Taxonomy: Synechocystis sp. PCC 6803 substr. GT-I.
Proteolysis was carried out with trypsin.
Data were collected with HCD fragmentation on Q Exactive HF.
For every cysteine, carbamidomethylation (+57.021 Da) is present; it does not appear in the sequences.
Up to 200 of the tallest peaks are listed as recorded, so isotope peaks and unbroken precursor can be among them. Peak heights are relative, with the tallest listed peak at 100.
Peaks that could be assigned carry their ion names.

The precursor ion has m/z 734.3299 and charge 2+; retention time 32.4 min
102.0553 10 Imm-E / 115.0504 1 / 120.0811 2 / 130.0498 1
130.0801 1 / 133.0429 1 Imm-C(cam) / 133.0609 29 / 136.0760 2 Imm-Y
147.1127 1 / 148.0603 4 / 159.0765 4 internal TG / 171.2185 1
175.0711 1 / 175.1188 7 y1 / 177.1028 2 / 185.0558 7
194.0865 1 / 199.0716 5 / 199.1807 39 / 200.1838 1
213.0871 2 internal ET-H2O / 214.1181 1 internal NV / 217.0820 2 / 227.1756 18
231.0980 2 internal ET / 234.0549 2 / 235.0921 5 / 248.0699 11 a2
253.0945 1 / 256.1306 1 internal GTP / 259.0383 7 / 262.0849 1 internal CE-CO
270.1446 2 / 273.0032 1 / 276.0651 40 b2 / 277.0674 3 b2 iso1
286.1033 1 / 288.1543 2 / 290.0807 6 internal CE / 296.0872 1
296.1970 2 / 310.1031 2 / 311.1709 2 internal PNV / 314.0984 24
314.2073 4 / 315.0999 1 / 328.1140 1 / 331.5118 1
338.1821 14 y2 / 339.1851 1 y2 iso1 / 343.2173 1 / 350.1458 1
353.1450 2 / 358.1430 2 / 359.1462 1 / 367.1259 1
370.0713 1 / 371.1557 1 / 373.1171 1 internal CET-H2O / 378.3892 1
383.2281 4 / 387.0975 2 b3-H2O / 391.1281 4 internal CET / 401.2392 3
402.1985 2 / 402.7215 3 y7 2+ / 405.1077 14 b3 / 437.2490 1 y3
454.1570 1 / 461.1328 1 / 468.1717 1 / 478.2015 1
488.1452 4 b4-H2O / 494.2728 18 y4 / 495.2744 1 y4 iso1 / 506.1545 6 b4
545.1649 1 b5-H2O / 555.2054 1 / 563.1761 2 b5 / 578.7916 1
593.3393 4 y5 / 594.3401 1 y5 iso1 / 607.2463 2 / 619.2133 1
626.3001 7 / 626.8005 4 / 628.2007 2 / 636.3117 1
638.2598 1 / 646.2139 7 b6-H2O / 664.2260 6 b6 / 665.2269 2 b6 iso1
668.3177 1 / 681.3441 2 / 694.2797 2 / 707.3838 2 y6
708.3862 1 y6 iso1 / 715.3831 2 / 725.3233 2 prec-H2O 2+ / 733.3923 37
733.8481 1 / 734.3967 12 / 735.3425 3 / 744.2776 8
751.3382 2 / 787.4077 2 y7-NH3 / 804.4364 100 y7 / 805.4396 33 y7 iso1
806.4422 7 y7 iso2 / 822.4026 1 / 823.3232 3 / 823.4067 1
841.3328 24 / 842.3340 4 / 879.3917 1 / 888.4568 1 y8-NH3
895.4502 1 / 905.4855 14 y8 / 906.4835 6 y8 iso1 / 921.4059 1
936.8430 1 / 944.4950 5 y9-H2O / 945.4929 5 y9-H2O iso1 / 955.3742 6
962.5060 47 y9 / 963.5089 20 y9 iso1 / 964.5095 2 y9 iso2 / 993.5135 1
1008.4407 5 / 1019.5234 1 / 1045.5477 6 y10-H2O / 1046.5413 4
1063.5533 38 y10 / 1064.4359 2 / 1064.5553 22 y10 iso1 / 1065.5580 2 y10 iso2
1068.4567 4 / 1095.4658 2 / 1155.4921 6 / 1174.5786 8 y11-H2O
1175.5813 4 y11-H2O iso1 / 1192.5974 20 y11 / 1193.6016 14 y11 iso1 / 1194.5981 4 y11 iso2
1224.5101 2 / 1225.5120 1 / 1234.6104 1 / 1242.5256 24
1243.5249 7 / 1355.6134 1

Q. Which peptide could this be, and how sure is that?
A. DCETGTPNVGVYR
Estimated confidence: near certain
Other possibilities: none

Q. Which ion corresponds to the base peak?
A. Peak m/z 804.4364 -> y7: the last 7 residues (PNVGVYR), charge 1+.

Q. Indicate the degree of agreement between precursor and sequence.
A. From the calculated m/z, 734.3303, an error of -0.5 ppm follows.

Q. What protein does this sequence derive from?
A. Uncharacterized protein sll0936 (sll0936, P72861), residues 164 to 176.

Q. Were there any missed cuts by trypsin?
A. No, none.